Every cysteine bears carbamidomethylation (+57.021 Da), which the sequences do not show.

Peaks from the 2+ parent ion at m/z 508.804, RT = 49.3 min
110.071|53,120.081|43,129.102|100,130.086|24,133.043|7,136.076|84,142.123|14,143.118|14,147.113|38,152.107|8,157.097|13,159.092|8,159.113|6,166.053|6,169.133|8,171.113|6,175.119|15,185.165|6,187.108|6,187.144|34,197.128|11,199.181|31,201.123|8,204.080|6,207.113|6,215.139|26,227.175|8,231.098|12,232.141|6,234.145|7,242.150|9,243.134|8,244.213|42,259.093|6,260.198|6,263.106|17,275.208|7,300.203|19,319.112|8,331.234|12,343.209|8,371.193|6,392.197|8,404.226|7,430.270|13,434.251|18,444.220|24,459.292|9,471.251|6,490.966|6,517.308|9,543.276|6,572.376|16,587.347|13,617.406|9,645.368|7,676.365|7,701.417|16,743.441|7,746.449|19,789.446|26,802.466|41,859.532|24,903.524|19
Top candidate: LTTEIQALK
Match probability: 99%
Theoretical neutral mass: 1015.5914 Da
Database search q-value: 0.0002
Protein match: Myosin heavy chain (EHI_110180, C4LU72)
Location: 1666-1674
Organism: Entamoeba histolytica
Precursor neutral mass: 1015.593 Da
Residues whose order the peaks leave open: none
Peak assignments: [(147.113, "y1"), (260.198, "y2"), (331.234, "y3"), (459.292, "y4"), (572.376, "y5"), (701.417, "y6"), (802.466, "y7"), (903.524, "y8"), (215.139, "b2"), (129.102, "y1-H2O"), (130.086, "y1-NH3"), (197.128, "b2-H2O"), (187.144, "a2"), (371.193, "int EIQ")]

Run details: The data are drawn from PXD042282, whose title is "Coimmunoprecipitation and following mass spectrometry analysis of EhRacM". Sample species: Entamoeba histolytica HM-1:IMSS. Experimental condition: strain: HM-1:IMSS; material: trophozoites; genotype: HA-EhRacM overexpression; treatment: DSP crosslinking; medium: BIS medium; extract: anti-HA co-immunoprecipitation eluate. Protease used: trypsin. Run on Orbitrap Fusion Lumos.